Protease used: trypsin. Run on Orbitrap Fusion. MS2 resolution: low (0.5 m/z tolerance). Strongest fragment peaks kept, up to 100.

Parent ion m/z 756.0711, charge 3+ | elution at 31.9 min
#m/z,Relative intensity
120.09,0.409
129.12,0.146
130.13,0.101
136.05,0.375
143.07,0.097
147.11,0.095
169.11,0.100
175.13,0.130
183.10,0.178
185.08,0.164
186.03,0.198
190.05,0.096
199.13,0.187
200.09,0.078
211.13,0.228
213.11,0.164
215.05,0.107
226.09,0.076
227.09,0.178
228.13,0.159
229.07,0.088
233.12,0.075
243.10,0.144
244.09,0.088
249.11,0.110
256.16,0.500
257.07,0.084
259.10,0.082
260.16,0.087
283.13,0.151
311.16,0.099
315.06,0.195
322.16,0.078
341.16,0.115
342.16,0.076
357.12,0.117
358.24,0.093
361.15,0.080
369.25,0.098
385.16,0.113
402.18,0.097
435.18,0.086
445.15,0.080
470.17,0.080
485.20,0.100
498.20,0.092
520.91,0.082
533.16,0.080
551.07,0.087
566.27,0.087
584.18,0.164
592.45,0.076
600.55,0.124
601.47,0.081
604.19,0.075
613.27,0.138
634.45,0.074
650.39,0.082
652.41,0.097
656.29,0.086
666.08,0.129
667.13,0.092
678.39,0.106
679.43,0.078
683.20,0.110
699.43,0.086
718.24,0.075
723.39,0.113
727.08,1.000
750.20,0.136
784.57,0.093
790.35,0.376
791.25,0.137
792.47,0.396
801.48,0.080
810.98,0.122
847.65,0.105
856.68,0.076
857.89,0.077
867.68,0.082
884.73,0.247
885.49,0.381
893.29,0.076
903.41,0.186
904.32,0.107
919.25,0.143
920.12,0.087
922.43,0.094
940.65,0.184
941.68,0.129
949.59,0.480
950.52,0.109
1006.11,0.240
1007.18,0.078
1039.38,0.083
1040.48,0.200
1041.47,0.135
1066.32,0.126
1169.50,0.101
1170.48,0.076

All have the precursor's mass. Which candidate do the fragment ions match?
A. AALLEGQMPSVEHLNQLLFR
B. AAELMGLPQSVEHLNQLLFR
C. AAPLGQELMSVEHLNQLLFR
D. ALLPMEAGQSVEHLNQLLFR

It is A, AALLEGQMPSVEHLNQLLFR. Matched fragment ions of the b and y series: 21 for A, 15 for B, 12 for C and 12 for D.

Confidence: almost certain, 99%
Assignments:
120.09 → imm. F
143.07 → b2
175.13 → y1
256.16 → b3
322.16 → y2
369.25 → b4
435.18 → y3
498.20 → b5
520.91 → y8++
678.39 → y11++
683.20 → b7
727.08 → y12++
750.20 → prec-H2O+++
790.35 → y6
791.25 → y6 iso1
792.47 → y13++
856.68 → y14++
893.29 → b9-H2O
903.41 → y7
904.32 → y7 iso1
949.59 → y16++
1006.11 → y17++
1040.48 → y8
1041.47 → y8 iso1
1169.50 → y9
1170.48 → y9 iso1